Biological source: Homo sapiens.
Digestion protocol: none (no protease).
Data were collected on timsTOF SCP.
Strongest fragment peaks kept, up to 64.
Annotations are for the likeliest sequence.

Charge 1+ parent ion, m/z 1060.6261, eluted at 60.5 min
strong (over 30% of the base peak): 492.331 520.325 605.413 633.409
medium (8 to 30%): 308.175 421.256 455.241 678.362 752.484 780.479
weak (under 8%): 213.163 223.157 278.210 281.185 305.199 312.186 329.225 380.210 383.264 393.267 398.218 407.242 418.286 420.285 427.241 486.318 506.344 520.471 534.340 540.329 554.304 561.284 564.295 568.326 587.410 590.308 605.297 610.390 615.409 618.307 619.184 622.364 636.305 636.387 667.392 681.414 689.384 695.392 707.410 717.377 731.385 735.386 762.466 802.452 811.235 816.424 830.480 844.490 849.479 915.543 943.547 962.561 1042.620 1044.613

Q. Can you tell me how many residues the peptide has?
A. 9 residues.

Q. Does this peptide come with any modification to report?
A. No, none.

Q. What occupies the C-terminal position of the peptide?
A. Valine, written V.

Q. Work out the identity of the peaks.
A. y5 = 678.362, y6 = 735.386, b2 = 213.163, b4 = 383.264, b5 = 520.325, b6 = 633.409, b7 = 780.479, b8 = 943.547, b7-H2O = 762.466, a5 = 492.331, a6 = 605.413, a7 = 752.484, a8 = 915.543, precursor-H2O = 1042.620, int. LGH = 308.175, int. HIF = 398.218, int. LLGH = 421.256, int. GHIF = 455.241, int. HIFY = 561.284

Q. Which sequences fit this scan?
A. VLLGHIFYV
Probability correct: 99%
Competing matches: none

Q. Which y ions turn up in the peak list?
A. y5 and y6.

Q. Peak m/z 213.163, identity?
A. What appears at m/z 213.163 is b2, namely the first 2 residues (VL), charge 1+.

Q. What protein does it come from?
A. MAU2 chromatid cohesion factor homolog (MAU2, Q9Y6X3), residues 503 to 511.